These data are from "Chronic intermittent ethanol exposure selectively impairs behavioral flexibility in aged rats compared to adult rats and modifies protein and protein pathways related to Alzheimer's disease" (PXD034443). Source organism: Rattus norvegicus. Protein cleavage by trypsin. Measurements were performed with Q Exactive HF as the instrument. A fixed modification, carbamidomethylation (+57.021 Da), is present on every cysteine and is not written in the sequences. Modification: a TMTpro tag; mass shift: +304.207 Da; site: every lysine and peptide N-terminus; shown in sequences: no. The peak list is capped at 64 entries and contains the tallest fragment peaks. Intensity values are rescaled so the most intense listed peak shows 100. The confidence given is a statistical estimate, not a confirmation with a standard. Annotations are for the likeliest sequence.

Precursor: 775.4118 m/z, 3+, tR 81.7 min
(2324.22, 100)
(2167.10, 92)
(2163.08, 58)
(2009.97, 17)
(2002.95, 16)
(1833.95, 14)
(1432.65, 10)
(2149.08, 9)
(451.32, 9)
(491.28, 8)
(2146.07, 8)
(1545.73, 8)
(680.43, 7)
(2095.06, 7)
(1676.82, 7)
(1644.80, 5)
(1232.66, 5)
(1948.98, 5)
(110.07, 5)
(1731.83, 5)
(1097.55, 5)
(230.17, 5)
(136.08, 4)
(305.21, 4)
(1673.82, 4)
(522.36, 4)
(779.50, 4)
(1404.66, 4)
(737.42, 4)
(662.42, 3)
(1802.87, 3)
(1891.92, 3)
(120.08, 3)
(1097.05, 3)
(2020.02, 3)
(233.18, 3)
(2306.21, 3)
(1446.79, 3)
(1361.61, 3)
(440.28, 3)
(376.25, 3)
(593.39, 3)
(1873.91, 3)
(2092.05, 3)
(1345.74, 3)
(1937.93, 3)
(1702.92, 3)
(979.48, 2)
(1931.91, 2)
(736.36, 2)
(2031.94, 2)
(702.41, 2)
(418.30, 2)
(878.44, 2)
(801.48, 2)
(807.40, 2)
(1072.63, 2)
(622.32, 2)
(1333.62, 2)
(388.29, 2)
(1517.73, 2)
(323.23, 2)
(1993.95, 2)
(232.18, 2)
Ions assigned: none made
Suggested sequence: not identified